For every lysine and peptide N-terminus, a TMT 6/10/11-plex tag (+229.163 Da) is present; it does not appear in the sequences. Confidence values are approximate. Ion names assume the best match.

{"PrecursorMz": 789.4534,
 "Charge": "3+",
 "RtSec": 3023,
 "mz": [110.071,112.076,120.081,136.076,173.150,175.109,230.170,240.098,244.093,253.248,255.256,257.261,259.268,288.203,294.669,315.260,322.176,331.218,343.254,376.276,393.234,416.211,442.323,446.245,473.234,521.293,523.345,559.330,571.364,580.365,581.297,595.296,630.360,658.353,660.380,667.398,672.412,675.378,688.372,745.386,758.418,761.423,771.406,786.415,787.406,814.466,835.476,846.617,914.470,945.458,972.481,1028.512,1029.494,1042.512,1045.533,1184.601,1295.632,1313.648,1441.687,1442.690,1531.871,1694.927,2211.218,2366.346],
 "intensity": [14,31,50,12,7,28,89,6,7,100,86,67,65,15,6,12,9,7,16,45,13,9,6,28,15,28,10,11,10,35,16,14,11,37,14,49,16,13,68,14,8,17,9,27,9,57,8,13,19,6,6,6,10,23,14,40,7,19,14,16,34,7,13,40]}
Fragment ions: Imm-Y (136.076); whole tag (230.170); a(1) (315.260); b(1) (343.254); y(1) (376.276); b(2) (442.323); b(3) (571.364); b(4) (672.412); b(5) (835.476); y(3) (846.617); y(10) (1531.871); y(11) (1694.927); parent (2366.346)
Call: IVETYPAGEESDLKK
Confidence in the match: strong
Monoisotopic mass: 2365.3349 Da
Explained intensity: 20%
Cleavages seen: 7 of 14
Protein's organism: Pisum sativum
Observed mass: 2365.338 Da
Order taken from the database: P6-D12, L13-K14

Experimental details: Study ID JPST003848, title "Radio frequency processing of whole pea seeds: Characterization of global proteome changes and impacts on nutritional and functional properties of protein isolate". Biological source: Lathyrus oleraceus subsp. oleraceus. The protease here was trypsin. Instrument of acquisition: Q Exactive.